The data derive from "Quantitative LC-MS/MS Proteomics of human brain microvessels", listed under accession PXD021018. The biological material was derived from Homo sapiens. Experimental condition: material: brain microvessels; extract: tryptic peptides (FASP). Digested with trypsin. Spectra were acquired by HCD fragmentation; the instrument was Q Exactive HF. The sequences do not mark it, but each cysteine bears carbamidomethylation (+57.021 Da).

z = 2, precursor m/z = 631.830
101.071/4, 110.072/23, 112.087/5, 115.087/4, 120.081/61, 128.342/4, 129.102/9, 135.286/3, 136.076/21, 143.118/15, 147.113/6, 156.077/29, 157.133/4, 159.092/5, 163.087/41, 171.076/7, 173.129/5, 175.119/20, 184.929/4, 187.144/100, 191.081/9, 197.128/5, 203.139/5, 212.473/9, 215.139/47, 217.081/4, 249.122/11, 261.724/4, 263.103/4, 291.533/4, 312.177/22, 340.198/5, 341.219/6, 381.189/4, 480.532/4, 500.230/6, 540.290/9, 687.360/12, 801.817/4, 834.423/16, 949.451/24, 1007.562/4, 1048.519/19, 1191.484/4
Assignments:
| m/z | ion |
|---|---|
| 110.072 | immonium H |
| 112.087 | immonium R-17 |
| 120.081 | immonium F |
| 175.119 | y1 |
| 187.144 | a2 |
| 197.128 | b2-18 |
| 215.139 | b2 |
| 263.103 | internal DF |
| 312.177 | y2 |
| 540.290 | y4 |
| 687.360 | y5 |
| 834.423 | y6 |
| 949.451 | y7 |
| 1048.519 | y8 |
Suggested sequence: TLVDFFVEHR, confident, 99%
Monoisotopic mass: 1261.6455 Da
Organism: Homo sapiens
Neutral mass: 1261.645 Da
Residues the ladder does not order: T1-L2, V7-E8